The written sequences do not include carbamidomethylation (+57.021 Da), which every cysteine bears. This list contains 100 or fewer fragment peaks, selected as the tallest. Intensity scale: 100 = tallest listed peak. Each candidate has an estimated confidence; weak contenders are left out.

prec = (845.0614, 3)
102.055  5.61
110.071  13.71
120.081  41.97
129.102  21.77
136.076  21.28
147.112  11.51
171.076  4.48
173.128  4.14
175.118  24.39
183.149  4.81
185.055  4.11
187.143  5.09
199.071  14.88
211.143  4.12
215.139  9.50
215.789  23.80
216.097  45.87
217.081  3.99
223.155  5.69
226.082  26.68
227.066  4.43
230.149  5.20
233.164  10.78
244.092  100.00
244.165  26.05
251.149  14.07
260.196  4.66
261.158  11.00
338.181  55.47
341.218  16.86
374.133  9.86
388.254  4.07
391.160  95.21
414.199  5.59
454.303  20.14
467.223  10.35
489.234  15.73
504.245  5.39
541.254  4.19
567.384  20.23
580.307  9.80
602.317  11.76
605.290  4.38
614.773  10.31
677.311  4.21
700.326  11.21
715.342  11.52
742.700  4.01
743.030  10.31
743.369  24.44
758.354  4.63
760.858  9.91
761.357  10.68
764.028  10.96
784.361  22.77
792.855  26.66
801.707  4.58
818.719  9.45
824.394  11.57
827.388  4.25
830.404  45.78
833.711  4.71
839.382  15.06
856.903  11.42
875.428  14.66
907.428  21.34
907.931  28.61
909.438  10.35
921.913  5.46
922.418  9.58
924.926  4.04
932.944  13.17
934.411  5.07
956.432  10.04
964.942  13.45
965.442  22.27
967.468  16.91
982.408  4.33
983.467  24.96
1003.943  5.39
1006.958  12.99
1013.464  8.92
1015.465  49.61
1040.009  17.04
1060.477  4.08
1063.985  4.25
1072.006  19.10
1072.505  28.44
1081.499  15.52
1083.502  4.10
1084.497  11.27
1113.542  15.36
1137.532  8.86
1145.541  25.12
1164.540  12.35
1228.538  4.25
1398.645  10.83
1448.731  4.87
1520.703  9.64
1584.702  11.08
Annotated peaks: 102.055 imm(E); 110.071 imm(H); 120.081 imm(F); 136.076 imm(Y); 175.118 y1; 187.143 internal-LT-28; 199.071 internal-TD-18; 215.139 internal-LT; 216.097 a2; 217.081 internal-TD; 226.082 b2-18; 227.066 b2-17; 230.149 internal-TK; 233.164 internal-FL-28; 244.092 b2; 261.158 internal-FL; 338.181 y2; 374.133 b3-17; 391.160 b3; 467.223 y3; 504.245 b4; 541.254 y8^2; 580.307 y4; 605.290 b5; 614.773 y9^2; 743.369 y5; 760.858 y13-64^2; 761.357 y13-64^2+i; 764.028 y19^3; 792.855 y13^2; 830.404 y6; 839.382 p-17^3; 856.903 y14^2; 875.428 y15-64^2; 907.428 y15^2; 907.931 y15^2+i; 932.944 y16-64^2; 956.432 y16-17^2; 964.942 y16^2; 965.442 y16^2+i; 967.468 y7; 983.467 y17-64^2; 1006.958 y17-17^2; 1015.465 y17^2; 1040.009 y18-64^2; 1072.006 y18^2; 1072.505 y18^2+i; 1081.499 y8; 1113.542 y19-64^2; 1145.541 y19^2; 1164.540 y9-64; 1228.538 y9; 1398.645 y11; 1520.703 y13-64; 1584.702 y13
Top candidate: NEFLTDTKGEGIM[Oxidation]NHSYLEYR
Probability correct: 99%
Other contenders: none
Molecular formula: C110H165N29O38S
Share of listed intensity explained: 73%
Neutral mass: 2532.162 Da
Order taken from the database: N1-E2, G9-E10, G11-I12

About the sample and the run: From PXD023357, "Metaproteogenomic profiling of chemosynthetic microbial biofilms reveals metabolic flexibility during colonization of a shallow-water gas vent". Conditions of this sample: organism: microbial mat metagenome (Epsilon- and Gammaproteobacteria); material: filamentous microbial biofilm; setting: shallow-water marine gas vent, about 3 m depth; extract: total protein, Laemmli buffer and urea, in-gel trypsin digest; method: label-free nanoLC-MS/MS, C18, Q Exactive HF, data-dependent acquisition. Protein digestion was performed with trypsin.